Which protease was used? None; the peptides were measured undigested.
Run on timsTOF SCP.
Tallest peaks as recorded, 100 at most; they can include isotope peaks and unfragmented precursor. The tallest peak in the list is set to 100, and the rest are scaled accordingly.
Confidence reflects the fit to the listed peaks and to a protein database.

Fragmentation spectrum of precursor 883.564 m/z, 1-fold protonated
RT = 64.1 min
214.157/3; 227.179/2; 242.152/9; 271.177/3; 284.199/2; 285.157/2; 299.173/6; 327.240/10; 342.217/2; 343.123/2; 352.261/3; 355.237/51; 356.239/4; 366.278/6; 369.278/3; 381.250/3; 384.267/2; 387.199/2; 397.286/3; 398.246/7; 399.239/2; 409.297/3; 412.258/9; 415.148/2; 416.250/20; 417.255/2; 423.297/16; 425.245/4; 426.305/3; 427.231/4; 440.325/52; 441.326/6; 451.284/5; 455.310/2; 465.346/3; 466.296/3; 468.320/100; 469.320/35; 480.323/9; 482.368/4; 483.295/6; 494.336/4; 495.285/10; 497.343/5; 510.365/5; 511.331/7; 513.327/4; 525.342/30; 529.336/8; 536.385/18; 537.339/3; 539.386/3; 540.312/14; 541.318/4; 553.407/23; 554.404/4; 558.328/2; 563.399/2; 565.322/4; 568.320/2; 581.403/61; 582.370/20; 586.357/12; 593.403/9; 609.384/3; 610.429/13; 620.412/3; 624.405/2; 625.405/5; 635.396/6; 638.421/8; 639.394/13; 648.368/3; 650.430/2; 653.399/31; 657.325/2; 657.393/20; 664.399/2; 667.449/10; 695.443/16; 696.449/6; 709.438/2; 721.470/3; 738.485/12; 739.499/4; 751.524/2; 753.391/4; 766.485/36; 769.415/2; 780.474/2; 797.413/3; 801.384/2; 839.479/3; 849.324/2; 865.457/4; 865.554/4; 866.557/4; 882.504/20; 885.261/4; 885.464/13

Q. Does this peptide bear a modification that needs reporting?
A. No, none to report.

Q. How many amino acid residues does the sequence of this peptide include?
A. Number of residues: 10.

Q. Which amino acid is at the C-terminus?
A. Valine, symbol V.

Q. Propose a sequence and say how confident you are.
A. {"LLAGLIGGAV": 0.90, "LQLINALV": 0.10}
The evidence is split between these peptides.

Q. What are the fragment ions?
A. 416.25 y5 | 529.34 y6 | 586.36 y7 | 657.39 y8 | 227.18 b2 | 355.24 b4 | 468.32 b5 | 581.40 b6 | 638.42 b7 | 695.44 b8 | 766.49 b9 | 285.16 y4-H2O | 563.40 b6-H2O | 620.41 b7-H2O | 327.24 a4 | 440.33 a5 | 553.41 a6 | 610.43 a7 | 667.45 a8 | 738.49 a9 | 865.55 precursor-H2O | 242.15 LAG internal | 284.20 GLI internal | 299.17 IGGA internal | 356.24 b4 isotope | 417.26 y5 isotope | 441.33 a5 isotope | 469.32 b5 isotope | 554.40 a6 isotope | 696.45 b8 isotope | 739.50 a9 isotope | 866.56 precursor-H2O isotope

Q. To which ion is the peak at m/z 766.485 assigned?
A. m/z 766.485 is assigned as b9, that is, the first 9 residues (LLAGLIGGA), charge 1+.

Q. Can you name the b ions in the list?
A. b2, b4, b5, b6, b7, b8 and b9.